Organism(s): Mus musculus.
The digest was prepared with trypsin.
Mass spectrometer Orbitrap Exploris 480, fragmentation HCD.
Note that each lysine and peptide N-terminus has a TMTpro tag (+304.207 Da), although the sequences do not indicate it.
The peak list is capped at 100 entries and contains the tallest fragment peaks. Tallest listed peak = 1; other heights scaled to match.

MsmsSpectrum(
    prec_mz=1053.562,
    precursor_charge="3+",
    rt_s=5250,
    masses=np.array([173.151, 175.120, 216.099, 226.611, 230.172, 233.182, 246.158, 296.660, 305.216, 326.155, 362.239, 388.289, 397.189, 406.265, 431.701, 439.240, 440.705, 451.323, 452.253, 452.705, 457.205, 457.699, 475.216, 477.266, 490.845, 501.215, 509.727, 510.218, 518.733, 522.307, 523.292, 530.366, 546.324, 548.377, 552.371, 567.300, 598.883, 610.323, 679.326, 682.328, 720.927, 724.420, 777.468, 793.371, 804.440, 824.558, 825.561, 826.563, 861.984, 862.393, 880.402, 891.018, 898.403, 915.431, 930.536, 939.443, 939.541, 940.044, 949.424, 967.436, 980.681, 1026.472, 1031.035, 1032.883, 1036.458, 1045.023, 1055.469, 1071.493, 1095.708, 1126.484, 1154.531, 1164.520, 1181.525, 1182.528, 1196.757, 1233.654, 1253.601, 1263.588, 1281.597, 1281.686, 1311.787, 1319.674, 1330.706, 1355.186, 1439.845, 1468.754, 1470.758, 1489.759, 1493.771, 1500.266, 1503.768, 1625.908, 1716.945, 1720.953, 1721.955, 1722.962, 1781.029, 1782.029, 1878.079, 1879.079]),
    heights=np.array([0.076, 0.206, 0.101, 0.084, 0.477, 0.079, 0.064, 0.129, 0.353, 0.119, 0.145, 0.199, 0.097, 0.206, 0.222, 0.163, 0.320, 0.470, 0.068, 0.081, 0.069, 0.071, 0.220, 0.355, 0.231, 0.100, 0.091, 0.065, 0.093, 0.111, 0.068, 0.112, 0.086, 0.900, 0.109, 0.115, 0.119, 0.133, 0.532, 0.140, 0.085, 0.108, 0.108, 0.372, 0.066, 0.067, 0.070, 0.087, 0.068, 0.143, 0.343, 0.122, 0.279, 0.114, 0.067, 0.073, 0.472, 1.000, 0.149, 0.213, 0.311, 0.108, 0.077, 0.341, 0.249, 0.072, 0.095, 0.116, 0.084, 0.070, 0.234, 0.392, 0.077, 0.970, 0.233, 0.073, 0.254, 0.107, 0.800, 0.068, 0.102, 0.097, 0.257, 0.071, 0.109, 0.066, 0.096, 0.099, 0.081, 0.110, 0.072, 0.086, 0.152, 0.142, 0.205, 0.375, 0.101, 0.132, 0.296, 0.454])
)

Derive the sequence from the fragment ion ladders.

The precursor has m/z 1053.562 and charge 3+, which gives a neutral mass of 3157.664 Da.

Series: y; read from: C-terminus; start: water plus a proton (19.018):
y1 451.323: +432.305 = K(+304.21)
y2 548.377: +97.054 = P
y3 980.681: +432.304 = K(+304.21)
y4 1095.708: +115.027 = D
y5 1196.757: +101.049 = T
y6 1311.787: +115.030 = D
y7 1439.845: +128.058 = Q
y? 1781.029: +341.184 = an unresolved gap
y? 1878.079: +97.050 = P
From the last y ion to the intact peptide (MH+): 1280.59 = an unresolved gap

Starting from a proton (1.007), the b series reads from the N-terminus:
b1 362.239: +361.232 = G with the terminal +304.21
b2 477.266: +115.027 = D
b4 679.326: +202.060 = a gap (could be A + M, or C + V, or D + S, in either order)
b5 793.371: +114.045 = N
b6 880.402: +87.031 = S
b7 967.436: +87.034 = S
b9 1182.528: +215.092 = a gap (could be N + T, or Q + S, in either order)
b10 1281.597: +99.069 = V

These steps get as far as GD(202.060 Da)NSS(215.092 Da)VP(341.184 Da)QDTDKPK, leaving the gaps open.

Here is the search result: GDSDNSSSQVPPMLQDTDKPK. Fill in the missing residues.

- SD: calculated 202.059, observed 202.060
- SQ: calculated 215.091, observed 215.092
- PML: calculated 341.177, observed 341.184
The peptide's calculated mass is 3157.638 Da.

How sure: 0.99
Identified fragments:
* 216.10 = internal-SQ
* 305.22 = whole tag
* 326.16 = internal-PPM
* 362.24 = b1
* 439.24 = internal-PPML
* 451.32 = y1
* 477.27 = b2
* 490.85 = y3++
* 530.37 = y2-H2O
* 548.38 = y2
* 567.30 = internal-PPMLQ
* 598.88 = y5++
* 679.33 = b4
* 682.33 = internal-PPMLQD
* 793.37 = b5
* 862.39 = b6-H2O
* 880.40 = b6
* 891.02 = y10++
* 930.54 = y11-H2O++
* 939.44 = a7
* 939.54 = y11++
* 940.04 = y11++ isotope
* 949.42 = b7-H2O
* 967.44 = b7
* 980.68 = y3
* 1036.46 = b8-H2O
* 1095.71 = y4
* 1154.53 = a9
* 1164.52 = b9-H2O
* 1182.53 = b9
* 1196.76 = y5
* 1253.60 = a10
* 1263.59 = b10-H2O
* 1281.60 = b10
* 1311.79 = y6
* 1439.85 = y7
* 1781.03 = y10
* 1782.03 = y10 isotope
* 1878.08 = y11
* 1879.08 = y11 isotope